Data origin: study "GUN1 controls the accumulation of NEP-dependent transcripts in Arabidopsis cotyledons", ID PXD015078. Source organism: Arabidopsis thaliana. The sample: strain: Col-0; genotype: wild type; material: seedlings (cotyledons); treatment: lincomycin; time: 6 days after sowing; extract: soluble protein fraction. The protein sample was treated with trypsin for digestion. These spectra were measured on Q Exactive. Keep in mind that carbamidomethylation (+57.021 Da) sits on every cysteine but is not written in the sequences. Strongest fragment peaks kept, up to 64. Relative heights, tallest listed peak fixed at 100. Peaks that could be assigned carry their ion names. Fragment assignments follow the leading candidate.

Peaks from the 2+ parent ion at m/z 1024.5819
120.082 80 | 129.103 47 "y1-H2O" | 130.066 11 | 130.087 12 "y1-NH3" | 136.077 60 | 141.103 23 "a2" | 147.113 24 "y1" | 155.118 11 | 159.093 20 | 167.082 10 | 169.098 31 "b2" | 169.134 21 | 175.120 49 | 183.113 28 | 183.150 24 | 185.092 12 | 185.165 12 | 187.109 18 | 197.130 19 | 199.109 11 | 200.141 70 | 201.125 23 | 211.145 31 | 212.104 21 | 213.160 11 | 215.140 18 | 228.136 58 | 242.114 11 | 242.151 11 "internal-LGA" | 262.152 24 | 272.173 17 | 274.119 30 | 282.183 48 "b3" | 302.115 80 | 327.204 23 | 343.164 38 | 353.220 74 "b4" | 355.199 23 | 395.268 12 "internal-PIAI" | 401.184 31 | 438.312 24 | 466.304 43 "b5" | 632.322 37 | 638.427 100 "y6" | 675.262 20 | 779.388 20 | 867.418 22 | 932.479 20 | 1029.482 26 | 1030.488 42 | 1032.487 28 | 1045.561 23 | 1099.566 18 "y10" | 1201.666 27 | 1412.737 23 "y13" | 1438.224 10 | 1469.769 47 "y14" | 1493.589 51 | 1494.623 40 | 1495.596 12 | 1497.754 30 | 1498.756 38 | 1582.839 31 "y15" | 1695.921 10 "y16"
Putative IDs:
#1 APIAILGAEIDQMSPPALLK: 90%
Elemental formula: C93H158N22O27S | Calculated mass: 2047.1387 Da | Cleavages seen: 9 of 19 | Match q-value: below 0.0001